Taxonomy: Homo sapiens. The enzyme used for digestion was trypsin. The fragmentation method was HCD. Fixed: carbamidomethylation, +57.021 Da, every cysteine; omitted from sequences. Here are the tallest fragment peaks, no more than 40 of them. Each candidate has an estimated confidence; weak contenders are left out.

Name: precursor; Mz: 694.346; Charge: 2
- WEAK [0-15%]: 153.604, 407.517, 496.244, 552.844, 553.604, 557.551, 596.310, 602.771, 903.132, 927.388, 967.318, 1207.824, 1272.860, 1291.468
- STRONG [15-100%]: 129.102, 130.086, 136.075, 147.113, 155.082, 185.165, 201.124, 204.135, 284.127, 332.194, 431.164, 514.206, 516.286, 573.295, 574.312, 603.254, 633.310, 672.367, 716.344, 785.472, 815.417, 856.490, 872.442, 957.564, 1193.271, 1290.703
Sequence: PGEM[Oxidation]TALVGPSGAGK (confidence 99%)
Theoretical neutral mass: 1386.6813 Da
Explained intensity: 51%
Backbone bonds with an ion: 11 of 14
Measured neutral mass: 1386.677 Da
Residues the ladder does not order: P1-G2, P10-S11, G12-A13
Peak assignments:
m/z 573.295: y7
m/z 672.367: y8
m/z 856.490: y10
m/z 155.082: b2
m/z 204.135: y2
m/z 284.127: b3
m/z 516.286: y6
m/z 332.194: y4
m/z 147.113: y1
m/z 431.164: b4
m/z 129.102: y1-H2O
m/z 603.254: b6
m/z 514.206: b5-H2O
m/z 130.086: y1-NH3